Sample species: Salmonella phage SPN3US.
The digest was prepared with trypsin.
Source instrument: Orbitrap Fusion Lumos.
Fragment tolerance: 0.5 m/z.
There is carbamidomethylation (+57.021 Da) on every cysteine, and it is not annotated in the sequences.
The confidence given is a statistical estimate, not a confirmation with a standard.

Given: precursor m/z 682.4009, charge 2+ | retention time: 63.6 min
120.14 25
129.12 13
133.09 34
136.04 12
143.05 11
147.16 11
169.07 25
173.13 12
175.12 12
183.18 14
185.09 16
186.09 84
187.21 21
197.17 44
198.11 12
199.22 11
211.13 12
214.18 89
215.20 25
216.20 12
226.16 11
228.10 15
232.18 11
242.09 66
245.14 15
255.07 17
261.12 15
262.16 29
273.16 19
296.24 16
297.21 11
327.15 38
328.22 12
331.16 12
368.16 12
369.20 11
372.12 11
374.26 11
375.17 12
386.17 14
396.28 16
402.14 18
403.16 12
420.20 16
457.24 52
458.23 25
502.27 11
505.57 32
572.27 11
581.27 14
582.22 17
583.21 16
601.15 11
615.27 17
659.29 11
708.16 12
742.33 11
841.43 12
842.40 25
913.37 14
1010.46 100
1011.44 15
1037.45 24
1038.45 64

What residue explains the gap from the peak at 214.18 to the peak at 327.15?
The distance between the peaks is 112.97, which fits the residue mass of leucine or isoleucine (L/I), 113.08.

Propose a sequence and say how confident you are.
#1 NVIPVVVADPVNK	firm, 99%

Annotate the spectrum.
214.18: b_2
186.09: a_2
457.24: y_4
197.17: b_2-NH3
327.15: b_3
1037.45: y_10
396.28: a_4
261.12: y_2
129.12: y_1-H2O
841.43: y_8
742.33: y_7
572.27: y_5
147.16: y_1

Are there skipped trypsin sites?
Missed cleavages: none.

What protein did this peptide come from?
Virion structural protein (SPN3US_0139, G5DEN2), residues 70 to 82.